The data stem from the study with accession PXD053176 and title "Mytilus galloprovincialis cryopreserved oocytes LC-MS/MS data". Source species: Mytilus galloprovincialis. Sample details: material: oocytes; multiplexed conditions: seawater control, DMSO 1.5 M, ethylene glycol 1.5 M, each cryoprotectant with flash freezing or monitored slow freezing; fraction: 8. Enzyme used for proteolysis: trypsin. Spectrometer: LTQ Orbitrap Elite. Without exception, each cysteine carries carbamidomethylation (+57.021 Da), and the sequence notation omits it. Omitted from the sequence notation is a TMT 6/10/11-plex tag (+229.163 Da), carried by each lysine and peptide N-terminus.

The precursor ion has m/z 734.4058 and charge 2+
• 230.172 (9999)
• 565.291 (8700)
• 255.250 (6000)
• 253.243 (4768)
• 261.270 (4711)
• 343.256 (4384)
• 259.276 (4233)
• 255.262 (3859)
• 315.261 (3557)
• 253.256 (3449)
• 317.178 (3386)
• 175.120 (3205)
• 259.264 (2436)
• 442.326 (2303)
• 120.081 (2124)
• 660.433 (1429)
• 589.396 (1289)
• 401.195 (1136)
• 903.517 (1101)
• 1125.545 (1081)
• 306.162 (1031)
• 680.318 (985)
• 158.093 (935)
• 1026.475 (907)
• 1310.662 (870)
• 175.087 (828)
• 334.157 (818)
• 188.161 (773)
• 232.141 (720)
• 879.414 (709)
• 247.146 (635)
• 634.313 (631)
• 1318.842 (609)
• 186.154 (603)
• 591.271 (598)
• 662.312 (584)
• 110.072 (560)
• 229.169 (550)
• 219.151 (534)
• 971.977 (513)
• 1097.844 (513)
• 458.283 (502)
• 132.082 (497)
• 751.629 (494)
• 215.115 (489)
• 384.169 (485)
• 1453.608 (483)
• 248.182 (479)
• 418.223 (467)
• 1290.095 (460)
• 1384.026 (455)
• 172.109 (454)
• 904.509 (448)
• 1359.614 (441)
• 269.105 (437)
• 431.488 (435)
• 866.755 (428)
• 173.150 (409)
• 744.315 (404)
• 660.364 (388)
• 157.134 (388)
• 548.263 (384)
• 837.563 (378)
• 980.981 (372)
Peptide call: IVFAAGN[Deamidated]FWGR (prob. 99%)
Modifications: deamidation on N7
Molecular formula: C68[13C]4H103N16[15N]O16
Error: +6.6 ppm
Explained intensity: 47%
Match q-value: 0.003
Neutral mass: 1466.797 Da
Residues whose order the peaks leave open: A5-G6
Peak identities:
120.08 → imm(F)
158.09 → y1-NH3
175.12 → y1
215.12 → y2-NH3
230.17 → intact tag
232.14 → y2
315.26 → a1
343.26 → b1
401.20 → y3-NH3
418.22 → y3
442.33 → b2
548.26 → y4-NH3
565.29 → y4
589.40 → b3
660.43 → b4
680.32 → y5
879.41 → y8
903.52 → b7
1026.48 → y9
1125.55 → y10